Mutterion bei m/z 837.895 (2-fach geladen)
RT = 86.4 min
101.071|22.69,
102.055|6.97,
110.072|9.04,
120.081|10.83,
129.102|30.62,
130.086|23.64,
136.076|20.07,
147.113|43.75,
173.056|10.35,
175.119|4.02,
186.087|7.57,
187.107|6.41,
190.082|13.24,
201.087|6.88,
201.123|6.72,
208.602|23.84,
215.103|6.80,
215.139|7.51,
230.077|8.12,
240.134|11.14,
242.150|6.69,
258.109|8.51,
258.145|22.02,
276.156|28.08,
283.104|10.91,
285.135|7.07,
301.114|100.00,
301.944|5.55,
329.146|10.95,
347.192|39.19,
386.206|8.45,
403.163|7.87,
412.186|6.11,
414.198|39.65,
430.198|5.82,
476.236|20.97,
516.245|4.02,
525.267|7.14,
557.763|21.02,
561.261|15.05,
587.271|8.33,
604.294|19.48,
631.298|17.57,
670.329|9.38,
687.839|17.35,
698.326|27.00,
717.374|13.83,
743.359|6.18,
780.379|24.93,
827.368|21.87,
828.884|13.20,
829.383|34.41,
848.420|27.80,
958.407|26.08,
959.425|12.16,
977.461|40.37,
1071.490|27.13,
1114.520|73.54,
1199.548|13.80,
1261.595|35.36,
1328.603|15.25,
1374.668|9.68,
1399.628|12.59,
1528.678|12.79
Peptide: DGQLFHEMIQEAEK
ID confidence: high
Close rivals: none found
Elemental formula: C72H111N19O25S; Theoretical neutral mass: 1673.7719 Da; Explained intensity: 87%; Bond coverage: 13 of 13; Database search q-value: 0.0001; Measured neutral mass: 1673.775 Da; Order taken from the database: none
Assignments:
101.071|22.69 (Q immonium),
102.055|6.97 (E immonium),
110.072|9.04 (H immonium),
120.081|10.83 (F immonium),
129.102|30.62 (y1-H2O),
130.086|23.64 (y1-NH3),
136.076|20.07 (none),
147.113|43.75 (y1),
173.056|10.35 (b2),
175.119|4.02 (none),
186.087|7.57 (GQ internal),
187.107|6.41 (none),
190.082|13.24 (none),
201.087|6.88 (EA internal),
201.123|6.72 (none),
208.602|23.84 (none),
215.103|6.80 (none),
215.139|7.51 (none),
230.077|8.12 (none),
240.134|11.14 (none),
242.150|6.69 (QL internal),
258.109|8.51 (QE internal),
258.145|22.02 (y2-H2O),
276.156|28.08 (y2),
283.104|10.91 (b3-H2O),
285.135|7.07 (FH internal),
301.114|100.00 (b3),
301.944|5.55 (none),
329.146|10.95 (QEA internal),
347.192|39.19 (y3),
386.206|8.45 (a4),
403.163|7.87 (none),
412.186|6.11 (none),
414.198|39.65 (b4),
430.198|5.82 (none),
476.236|20.97 (y4),
516.245|4.02 (none),
525.267|7.14 (none),
557.763|21.02 (y9^2+),
561.261|15.05 (b5),
587.271|8.33 (y5-NH3),
604.294|19.48 (y5),
631.298|17.57 (y10^2+),
670.329|9.38 (a6),
687.839|17.35 (y11^2+),
698.326|27.00 (b6),
717.374|13.83 (y6),
743.359|6.18 (y12-NH3^2+),
780.379|24.93 (y13^2+),
827.368|21.87 (b7),
828.884|13.20 (precursor-H2O^2+),
829.383|34.41 (precursor-NH3^2+),
848.420|27.80 (y7),
958.407|26.08 (b8),
959.425|12.16 (none),
977.461|40.37 (y8),
1071.490|27.13 (b9),
1114.520|73.54 (y9),
1199.548|13.80 (b10),
1261.595|35.36 (y10),
1328.603|15.25 (b11),
1374.668|9.68 (y11),
1399.628|12.59 (b12),
1528.678|12.79 (b13)

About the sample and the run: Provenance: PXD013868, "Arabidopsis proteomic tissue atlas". The sample comes from Arabidopsis thaliana. Conditions of this sample: strain: Columbia-0; genotype: wild type. Peptides were generated by digestion with trypsin. Fragmentation: HCD; instrument: Q Exactive HF.